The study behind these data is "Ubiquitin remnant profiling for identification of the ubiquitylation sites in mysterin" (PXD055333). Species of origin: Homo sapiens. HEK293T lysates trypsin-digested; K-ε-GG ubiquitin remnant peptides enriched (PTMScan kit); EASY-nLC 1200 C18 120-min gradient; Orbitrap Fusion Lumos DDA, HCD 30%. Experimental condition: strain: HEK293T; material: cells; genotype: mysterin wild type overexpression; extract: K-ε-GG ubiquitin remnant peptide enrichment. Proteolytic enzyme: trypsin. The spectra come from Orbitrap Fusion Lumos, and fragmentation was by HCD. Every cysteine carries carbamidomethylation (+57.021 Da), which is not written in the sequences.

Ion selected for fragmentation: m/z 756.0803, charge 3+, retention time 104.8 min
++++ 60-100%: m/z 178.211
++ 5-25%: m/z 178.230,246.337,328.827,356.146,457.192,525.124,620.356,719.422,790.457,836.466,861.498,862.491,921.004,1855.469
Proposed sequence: GK[GG]FIYITPEELAAVANFIR
Confidence: 0.90
Not ruled out: none
Modified residues: a diglycine remnant of ubiquitin on K2
Calculated monoisotopic mass: 2265.2158 Da
Error: +1.5 ppm
Explained intensity: 37%
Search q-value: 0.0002
From protein: DDRGK domain-containing protein 1 (DDRGK1, Q96HY6)
Position in protein: 266-284
Taxon: Homo sapiens
Measured neutral mass: 2265.219 Da
Ions assigned: 620.356 [y5] | 719.422 [y6] | 790.457 [y7] | 861.498 [y8] | 836.466 [b6] | 457.192 [internal TPEE] | 356.146 [internal PEE]